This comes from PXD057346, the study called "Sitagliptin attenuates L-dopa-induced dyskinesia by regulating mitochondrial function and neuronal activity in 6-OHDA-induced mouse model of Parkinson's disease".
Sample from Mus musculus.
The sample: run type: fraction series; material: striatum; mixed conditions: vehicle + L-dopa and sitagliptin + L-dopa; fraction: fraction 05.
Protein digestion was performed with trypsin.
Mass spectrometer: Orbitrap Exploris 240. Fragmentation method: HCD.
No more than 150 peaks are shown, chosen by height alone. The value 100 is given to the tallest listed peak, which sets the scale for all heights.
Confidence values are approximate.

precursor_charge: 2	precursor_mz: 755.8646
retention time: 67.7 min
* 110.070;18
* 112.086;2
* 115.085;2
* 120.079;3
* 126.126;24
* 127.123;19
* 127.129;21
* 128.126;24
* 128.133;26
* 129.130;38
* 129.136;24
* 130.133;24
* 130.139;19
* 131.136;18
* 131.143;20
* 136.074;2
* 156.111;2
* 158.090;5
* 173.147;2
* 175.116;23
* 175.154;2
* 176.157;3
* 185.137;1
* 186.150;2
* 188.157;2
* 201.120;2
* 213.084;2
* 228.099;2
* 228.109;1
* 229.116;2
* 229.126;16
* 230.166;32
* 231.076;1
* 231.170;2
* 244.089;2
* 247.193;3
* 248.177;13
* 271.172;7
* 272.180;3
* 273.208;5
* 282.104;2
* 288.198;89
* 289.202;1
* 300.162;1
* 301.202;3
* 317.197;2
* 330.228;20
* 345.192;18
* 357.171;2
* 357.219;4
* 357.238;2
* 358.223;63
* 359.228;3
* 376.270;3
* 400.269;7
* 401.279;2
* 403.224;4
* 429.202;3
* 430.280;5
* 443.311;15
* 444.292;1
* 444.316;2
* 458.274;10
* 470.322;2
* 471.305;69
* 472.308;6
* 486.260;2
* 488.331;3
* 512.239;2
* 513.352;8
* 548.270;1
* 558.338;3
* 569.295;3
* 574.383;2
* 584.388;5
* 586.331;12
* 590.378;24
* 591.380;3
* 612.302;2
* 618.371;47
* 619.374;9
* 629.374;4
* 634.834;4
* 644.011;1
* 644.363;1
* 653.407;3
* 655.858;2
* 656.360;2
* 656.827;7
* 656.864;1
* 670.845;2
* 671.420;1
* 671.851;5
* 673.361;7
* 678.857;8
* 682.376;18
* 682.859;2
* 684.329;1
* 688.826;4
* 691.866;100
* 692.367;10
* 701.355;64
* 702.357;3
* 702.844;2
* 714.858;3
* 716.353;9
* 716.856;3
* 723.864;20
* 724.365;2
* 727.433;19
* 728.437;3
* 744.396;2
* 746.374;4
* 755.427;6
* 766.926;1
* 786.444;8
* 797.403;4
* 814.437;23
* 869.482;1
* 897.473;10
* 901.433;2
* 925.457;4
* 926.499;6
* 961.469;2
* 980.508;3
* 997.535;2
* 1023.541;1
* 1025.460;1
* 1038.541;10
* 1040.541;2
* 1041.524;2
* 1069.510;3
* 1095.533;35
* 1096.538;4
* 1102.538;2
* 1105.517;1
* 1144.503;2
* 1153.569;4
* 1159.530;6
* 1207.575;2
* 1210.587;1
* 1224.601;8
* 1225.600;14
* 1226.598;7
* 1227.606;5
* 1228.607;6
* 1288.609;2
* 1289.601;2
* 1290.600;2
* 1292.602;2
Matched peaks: 175.116 = y1 +R, 288.198 = y2 +L, 403.224 = y3 +D, 345.192 = b1 +[+229.1629]-D, 458.274 = b2 +L, 586.331 = b3 +Q, 701.355 = b4 +D, 814.437 = b5 +L, 961.469 = b6 +M[+15.9949], 158.090 = y1-NH3, 271.172 = y2-NH3, 486.260 = y4-CH4SO, 746.374 = y6-CH4SO, 1102.538 = y9-CH4SO, 684.329 = b4-NH3, 897.473 = b6-CH4SO, 1159.530 = b8-CH4SO, 317.197 = a1, 430.280 = a2, 558.338 = a3, 673.361 = a4, 786.444 = a5, 723.864 = parent-CH4SO^2, 357.171 = LQD internal, 112.086 = immonium R-NH3, 230.166 = intact tag, 126.126 = reporter, 127.123 = reporter, 127.129 = reporter, 128.126 = reporter, 128.133 = reporter, 129.130 = reporter, 129.136 = reporter, 130.133 = reporter, 130.139 = reporter, 131.136 = reporter, 131.143 = reporter, 231.170 = intact tag 13C, 289.202 = y2 13C, 702.357 = b4 13C, 724.365 = parent-CH4SO^2 13C
Ranking:
1. [+229.1629]-DLQDLM[+15.9949]M[+15.9949]DLR	0.99
Formula: C59[13C]4H108N15[15N]O22S2 | Monoisotopic mass: 1509.7370 Da | Mass error: -14.8 ppm | Explained intensity: 45% | Cleavages seen: 9 of 9 | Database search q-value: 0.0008 | Source protein: Mitochondrial potassium channel (Ccdc51, Q3URS9)